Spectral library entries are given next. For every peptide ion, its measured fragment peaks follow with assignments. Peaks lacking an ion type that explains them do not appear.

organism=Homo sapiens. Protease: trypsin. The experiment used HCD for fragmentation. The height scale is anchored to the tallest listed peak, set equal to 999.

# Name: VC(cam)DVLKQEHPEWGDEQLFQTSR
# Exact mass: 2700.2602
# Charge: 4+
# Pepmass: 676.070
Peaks
101.071:134 [Imm-Q]
102.055:187 [Imm-E]
110.072:369 [Imm-H]
120.081:999 [Imm-F]
158.092:109 [y1-NH3]
159.091:150 [Imm-W]
175.119:260 [y1]
199.107:67 [PE-CO internal]
209.092:156 [PE-H2O internal]
227.102:90 [PE internal]
245.125:53 [y2-NH3]
260.106:147 [b2]
262.150:73 [y2]
276.064:118 [C(cam)D internal]
276.134:83 [FQ internal]
363.198:216 [y3]
375.132:350 [b3]
473.249:95 [y4-H2O]
474.230:90 [y4-NH3]
491.257:415 [y4]
585.228:100 [PEWGD internal]
638.325:685 [y5]
668.327:58 [b11^2+]
751.409:194 [y6]
847.382:110 [b14^2+]
1109.542:129 [b9]
//
Conf.: very strong

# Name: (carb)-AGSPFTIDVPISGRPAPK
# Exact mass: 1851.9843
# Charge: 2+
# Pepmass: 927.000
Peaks
120.081:18 [Imm-F]
129.102:29 [y1-H2O]
172.072:47 [b2]
217.134:102 [PF-CO internal]
231.109:36 [a3]
241.093:50 [b3-H2O]
244.166:46 [y2]
245.129:115 [PF internal]
258.145:16 [ISG internal]
259.104:82 [b3]
328.166:207 [PFT-H2O internal]
330.166:33 [TID internal]
338.146:46 [b4-H2O]
346.176:196 [PFT internal]
356.157:23 [b4]
389.182:17 [GSPF internal]
412.254:32 [y4]
459.260:18 [PFTI internal]
503.225:24 [b5]
511.297:28 [PISGR internal]
574.287:200 [PFTID internal]
586.262:49 [b6-H2O]
604.271:19 [b6]
625.378:41 [y6]
673.358:30 [PFTIDV internal]
699.348:30 [b7-H2O]
712.410:66 [y7]
788.948:29 [y15-H2O^2+]
797.951:68 [y15^2+]
825.494:34 [y8]
905.520:54 [y9-NH3]
922.547:999 [y9]
1021.615:297 [y10]
1119.607:19 [y11-NH3]
1136.642:376 [y11]
1249.725:208 [y12]
1350.774:191 [y13]
1497.842:69 [y14]
1594.895:110 [y15]
//
Conf.: very strong